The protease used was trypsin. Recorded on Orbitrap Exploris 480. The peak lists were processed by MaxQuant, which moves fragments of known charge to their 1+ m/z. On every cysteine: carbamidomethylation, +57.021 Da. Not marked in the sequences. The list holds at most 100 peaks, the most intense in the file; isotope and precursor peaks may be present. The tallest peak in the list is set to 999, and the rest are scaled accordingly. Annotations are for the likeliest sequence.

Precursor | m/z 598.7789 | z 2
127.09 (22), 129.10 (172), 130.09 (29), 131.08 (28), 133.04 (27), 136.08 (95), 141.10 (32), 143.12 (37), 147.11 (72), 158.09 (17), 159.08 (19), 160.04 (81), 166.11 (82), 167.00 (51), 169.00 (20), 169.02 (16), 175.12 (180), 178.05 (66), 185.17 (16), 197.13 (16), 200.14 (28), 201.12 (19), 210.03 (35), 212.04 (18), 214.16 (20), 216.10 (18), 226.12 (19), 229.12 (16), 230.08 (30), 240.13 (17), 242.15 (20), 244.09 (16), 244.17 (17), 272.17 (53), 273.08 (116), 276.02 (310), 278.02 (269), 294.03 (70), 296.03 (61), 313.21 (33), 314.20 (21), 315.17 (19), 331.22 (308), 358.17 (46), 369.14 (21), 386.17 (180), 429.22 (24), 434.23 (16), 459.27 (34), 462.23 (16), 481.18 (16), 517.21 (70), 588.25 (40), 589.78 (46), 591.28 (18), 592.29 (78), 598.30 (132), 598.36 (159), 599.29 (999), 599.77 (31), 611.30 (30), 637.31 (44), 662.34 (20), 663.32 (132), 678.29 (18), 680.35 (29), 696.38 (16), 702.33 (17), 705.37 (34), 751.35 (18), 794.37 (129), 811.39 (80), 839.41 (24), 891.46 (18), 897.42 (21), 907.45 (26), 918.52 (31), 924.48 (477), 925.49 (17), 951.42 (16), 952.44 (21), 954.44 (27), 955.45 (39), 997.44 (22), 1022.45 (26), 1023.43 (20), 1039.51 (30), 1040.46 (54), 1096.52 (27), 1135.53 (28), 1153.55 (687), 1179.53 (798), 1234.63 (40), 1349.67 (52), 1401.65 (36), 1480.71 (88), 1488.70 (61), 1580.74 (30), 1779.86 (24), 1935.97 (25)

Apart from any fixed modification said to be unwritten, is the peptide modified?
Yes, list carbamylation on the N-terminus.

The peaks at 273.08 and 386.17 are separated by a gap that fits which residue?
Spacing 113.09 -> leucine or isoleucine (L/I), residue mass 113.08.

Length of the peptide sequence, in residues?
Residues: 10.

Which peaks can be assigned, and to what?
175.12 → y1 +R
331.22 → y2 +R
680.35 → y5 +AYD
811.39 → y6 +M
924.48 → y7 +L
1039.51 → y8 +D
1096.52 → y9 +G
273.08 → b3 +(+43.01)-GGD
386.17 → b4 +L
517.21 → b5 +M
588.25 → b6 +A
1022.45 → b9 +YDR
158.09 → y1-NH3
313.21 → y2-H2O
314.20 → y2-NH3
429.22 → y3-NH3
592.29 → y4-NH3
662.34 → y5-H2O
663.32 → y5-NH3
794.37 → y6-NH3
907.45 → y7-NH3
358.17 → a4
589.78 → parent-H2O²⁺
481.18 → internal-MAYD
136.08 → imm Y
925.49 → y7 iso1

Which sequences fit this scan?
(+43.01)-GGDLMAYDRR, probability 90%

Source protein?
Heterogeneous nuclear ribonucleoprotein K (HNRNPK, P61978), residues 317 to 326.

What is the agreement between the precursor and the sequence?
The calculated m/z comes out at 598.7775, for an error of +2.4 ppm.

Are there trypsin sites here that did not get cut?
1 left uncut: after R9.

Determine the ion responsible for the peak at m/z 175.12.
Peak at m/z 175.12, assigned y1: the last residue (R), charge 1+.